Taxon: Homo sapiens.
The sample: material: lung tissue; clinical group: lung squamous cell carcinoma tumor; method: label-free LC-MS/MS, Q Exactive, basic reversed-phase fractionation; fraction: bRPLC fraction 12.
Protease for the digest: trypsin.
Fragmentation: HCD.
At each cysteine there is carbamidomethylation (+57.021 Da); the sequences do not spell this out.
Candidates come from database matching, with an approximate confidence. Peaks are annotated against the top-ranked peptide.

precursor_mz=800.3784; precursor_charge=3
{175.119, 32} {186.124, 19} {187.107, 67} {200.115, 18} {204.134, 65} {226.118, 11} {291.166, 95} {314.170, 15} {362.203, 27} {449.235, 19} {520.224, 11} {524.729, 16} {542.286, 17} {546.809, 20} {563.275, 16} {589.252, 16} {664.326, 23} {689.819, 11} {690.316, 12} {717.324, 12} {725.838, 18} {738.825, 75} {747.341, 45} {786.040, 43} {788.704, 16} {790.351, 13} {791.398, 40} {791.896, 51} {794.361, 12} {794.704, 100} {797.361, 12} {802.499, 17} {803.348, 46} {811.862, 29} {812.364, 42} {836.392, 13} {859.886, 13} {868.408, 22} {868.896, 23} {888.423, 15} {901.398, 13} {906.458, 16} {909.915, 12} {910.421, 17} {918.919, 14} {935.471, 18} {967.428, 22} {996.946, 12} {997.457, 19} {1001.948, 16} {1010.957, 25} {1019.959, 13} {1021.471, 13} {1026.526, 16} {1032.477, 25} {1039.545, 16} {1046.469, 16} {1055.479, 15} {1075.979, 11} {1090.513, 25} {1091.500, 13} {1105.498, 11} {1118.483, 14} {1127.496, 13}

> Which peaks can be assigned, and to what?
186.12 = y_2-18, 187.11 = y_2-17, 200.12 = b_1, 204.13 = y_2, 291.17 = y_3, 314.17 = internal-ELA, 362.20 = y_4, 449.24 = y_5, 520.22 = b_4-17, 524.73 = b_8-17(2+), 563.28 = y_6, 589.25 = b_9-17(2+), 664.33 = y_7, 689.82 = b_11(2+), 690.32 = b_11(2+)+i, 738.83 = b_12-17(2+), 747.34 = b_12(2+), 794.36 = b_6, 794.70 = p-17(3+), 803.35 = b_13-17(2+), 811.86 = b_13(2+), 812.36 = b_13(2+)+i, 859.89 = b_14-17(2+), 868.41 = b_14(2+), 906.46 = y_9, 909.92 = b_15-18(2+), 910.42 = b_15-17(2+), 918.92 = b_15(2+), 967.43 = b_16-17(2+), 1010.96 = b_17-17(2+), 1021.47 = y_10, 1046.47 = b_18-17(2+), 1091.50 = y_20-18(2+), 1118.48 = b_20-17(2+)

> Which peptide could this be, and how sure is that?
[Carbamyl]-RHAEQERDELADEITNSASGK (confidence 99%)

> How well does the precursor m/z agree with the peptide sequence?
Calculation gives m/z 800.3776, hence an error of +1.0 ppm.

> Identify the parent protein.
Myosin-10 (MYH10, P35580), residues 1704 to 1724.

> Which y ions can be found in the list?
y2, y3, y4, y5, y6, y7, y9 and y10.

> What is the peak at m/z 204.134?
m/z 204.134 is identified as y_2, representing the last 2 residues (GK), charge 1+.